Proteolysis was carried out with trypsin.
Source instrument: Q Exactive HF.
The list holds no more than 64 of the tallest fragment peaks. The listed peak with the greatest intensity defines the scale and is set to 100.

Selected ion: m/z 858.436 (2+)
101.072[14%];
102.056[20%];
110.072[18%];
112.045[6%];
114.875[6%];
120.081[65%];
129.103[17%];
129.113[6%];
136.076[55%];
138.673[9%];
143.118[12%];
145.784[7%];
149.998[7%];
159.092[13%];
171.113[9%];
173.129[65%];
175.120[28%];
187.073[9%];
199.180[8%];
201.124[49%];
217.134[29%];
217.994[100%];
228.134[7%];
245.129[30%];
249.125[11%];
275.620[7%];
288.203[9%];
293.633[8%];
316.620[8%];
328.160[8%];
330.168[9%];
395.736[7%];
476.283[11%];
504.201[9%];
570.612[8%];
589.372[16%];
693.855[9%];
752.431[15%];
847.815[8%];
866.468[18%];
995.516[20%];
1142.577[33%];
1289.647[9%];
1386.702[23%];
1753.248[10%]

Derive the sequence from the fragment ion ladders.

Converting the precursor at m/z 858.436 (2+) to neutral mass gives 1714.857 Da.

y ladder (C-terminus first), start = water + proton (19.018):
y1 175.120: +156.102 = R
y2 288.203: +113.083 = L/I
y4 476.283: +188.080 = a gap that may be G + M, or S + T (this step gives no order)
y5 589.372: +113.089 = L/I
y6 752.431: +163.059 = Y
y7 866.468: +114.037 = N
y8 995.516: +129.048 = E
y9 1142.577: +147.061 = F
y10 1289.647: +147.070 = F
y11 1386.702: +97.055 = P
Subtract the last y ion from the whole peptide (MH+): 329.16 = residues left unassigned

The b ions, taken from the N-terminus, build up from a proton (1.007):
b2 201.124: +200.117 = a gap that may be L/I + S, or T + V (this step gives no order)
b3 330.168: +129.044 = E

Reading, N- to C-terminus: <gap 200.117>EPFFENYL<gap 188.080>LR (unresolved stretches are given as masses). I and L are not distinguished.

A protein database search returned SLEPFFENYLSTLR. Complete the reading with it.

Gap 200.117 -> SL (200.116)
Gap 188.080 -> ST (188.080)
Its calculated mass is 1714.857 Da, and the precursor gives 1714.857.

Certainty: confident, 99%
Ions assigned: a2 173.129 | F immonium 120.081 | Y immonium 136.076 | b2 201.124 | y9 1142.577 | PF internal 245.129 | PF-CO internal 217.134 | y1 175.120 | y11 1386.702 | y8 995.516 | E immonium 102.056 | y7 866.468 | y5 589.372 | y6 752.431 | y4 476.283 | b3 330.168 | y11²⁺ 693.855 | y10 1289.647 | y2 288.203 | R immonium 129.113